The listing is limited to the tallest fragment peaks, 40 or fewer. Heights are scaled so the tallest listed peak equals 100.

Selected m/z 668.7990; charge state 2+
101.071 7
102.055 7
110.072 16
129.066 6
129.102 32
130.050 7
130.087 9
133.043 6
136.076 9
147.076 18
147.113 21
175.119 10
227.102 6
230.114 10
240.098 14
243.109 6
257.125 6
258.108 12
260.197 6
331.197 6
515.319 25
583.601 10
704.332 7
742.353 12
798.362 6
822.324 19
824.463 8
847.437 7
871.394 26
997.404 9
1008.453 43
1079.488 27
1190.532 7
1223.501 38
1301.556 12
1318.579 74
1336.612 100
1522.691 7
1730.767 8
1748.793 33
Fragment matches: 147.076: y1, 798.362: b8, 1190.532: b11, 129.066: y1-18, 130.050: y1-17, 257.125: y2-18, 258.108: y2-17, 101.071: imm. Q, 110.072: imm. H, 136.076: imm. Y
Candidate: TGHMGQSVYTQQ, toss-up, 60%
Measured neutral mass: 1335.583 Da

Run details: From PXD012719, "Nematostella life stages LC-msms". Sample: Nematostella vectensis. The proteins were cleaved with trypsin. Mass spectrometer used: Q Exactive. Fragments with a clear isotope pattern were recalculated as singly charged ions.